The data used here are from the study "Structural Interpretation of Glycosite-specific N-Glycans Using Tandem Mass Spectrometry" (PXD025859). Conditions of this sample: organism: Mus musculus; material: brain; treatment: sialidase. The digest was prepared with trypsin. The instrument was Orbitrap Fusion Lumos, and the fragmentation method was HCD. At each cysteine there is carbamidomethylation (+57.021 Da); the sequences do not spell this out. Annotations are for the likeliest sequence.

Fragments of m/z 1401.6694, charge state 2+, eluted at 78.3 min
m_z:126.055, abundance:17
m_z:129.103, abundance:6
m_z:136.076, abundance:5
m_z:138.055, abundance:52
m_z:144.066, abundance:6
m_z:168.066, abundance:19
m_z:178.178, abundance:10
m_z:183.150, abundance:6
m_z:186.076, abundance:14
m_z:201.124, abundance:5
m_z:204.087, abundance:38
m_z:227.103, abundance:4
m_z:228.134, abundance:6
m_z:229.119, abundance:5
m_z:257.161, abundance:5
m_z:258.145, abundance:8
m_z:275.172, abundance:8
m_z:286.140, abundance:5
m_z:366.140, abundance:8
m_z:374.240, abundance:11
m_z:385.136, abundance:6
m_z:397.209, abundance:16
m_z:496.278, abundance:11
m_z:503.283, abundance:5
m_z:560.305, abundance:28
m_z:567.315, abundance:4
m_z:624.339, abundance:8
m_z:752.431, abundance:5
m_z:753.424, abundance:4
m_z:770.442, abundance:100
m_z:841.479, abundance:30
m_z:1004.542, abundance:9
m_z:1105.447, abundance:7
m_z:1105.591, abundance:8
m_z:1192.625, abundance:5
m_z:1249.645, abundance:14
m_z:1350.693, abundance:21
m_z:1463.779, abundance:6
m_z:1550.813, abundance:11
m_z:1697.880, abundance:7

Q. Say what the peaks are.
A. 129.103 (y1-H2O); 136.076 (immonium Y); 201.124 (a2); 228.134 (int LN); 229.119 (b2); 257.161 (y2-H2O); 258.145 (a3); 275.172 (y2); 286.140 (b3); 374.240 (y3); 397.209 (int PIGE); 496.278 (int PIGEV); 503.283 (y4); 560.305 (y5); 624.339 (int PIGEVQ); 752.431 (y7-H2O); 770.442 (y7); 841.479 (y8); 1004.542 (y9); 1105.447 (b10); 1105.591 (y10); 1192.625 (y11); 1249.645 (y12); 1350.693 (y13); 1463.779 (y14); 1550.813 (y15); 1697.880 (y16)

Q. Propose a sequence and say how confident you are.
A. VEGDTCSLNEFSITGSTYAPIGEVQK
Estimated confidence: 99%

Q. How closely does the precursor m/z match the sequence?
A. Since the calculated m/z is 1401.6606, the error works out to +6.3 ppm.

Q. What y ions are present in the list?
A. y2, y3, y4, y5, y7, y8, y9, y10, y11, y12, y13, y14, y15 and y16.

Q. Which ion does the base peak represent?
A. Ion: y7. m/z: 770.442. Corresponds to the last 7 residues (PIGEVQK), charge 1+.

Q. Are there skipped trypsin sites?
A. None.